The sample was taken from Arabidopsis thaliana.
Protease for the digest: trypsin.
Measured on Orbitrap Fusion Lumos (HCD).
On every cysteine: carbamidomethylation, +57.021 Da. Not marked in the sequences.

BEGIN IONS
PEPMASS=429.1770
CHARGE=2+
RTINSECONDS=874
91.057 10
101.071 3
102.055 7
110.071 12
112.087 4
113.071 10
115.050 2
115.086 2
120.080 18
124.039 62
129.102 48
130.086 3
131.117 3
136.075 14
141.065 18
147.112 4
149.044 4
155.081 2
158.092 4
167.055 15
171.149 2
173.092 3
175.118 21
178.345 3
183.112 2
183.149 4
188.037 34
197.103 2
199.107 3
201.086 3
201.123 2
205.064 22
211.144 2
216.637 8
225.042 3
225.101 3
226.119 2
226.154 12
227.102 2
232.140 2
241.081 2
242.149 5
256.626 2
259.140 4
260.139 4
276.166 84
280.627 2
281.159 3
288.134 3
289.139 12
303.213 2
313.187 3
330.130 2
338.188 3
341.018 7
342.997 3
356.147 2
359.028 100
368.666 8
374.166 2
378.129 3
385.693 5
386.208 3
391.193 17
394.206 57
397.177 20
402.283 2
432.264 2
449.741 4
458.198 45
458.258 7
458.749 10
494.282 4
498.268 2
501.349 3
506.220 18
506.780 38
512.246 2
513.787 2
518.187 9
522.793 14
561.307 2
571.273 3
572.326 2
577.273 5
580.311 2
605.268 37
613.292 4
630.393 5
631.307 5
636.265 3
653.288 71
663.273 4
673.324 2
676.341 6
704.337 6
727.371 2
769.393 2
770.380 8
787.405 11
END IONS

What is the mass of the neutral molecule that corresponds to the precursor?
856.339 Da. Working: subtract the proton mass 1.00728 from the m/z, then multiply by 2.

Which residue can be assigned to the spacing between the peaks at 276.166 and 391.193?
It works out to 115.027, which fits aspartate (D) (residue mass 115.027).

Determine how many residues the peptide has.
7 amino acid residues.

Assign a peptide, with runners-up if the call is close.
GM[+15.9949]FDDTR
Confidence in the match: 0.99

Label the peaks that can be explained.
175.118: y1; 276.166: y2; 391.193: y3; 506.220: y4; 653.288: y5; 205.064: b2; 158.092: y1-NH3; 259.140: y2-NH3; 374.166: y3-NH3; 636.265: y5-NH3; 141.065: b2-CH4SO; 288.134: b3-CH4SO; 518.187: b5-CH4SO; 397.177: prec-CH4SO 2+; 378.129: int FDD; 112.087: Imm-R-NH3; 120.080: Imm-F
Likely also present: GREDFVPKPEETRR/4 at m/z 429.73, with 432.264: y3; 458.198: b4; 561.307: y4; 605.268: b5; 704.337: b6; 787.405: y6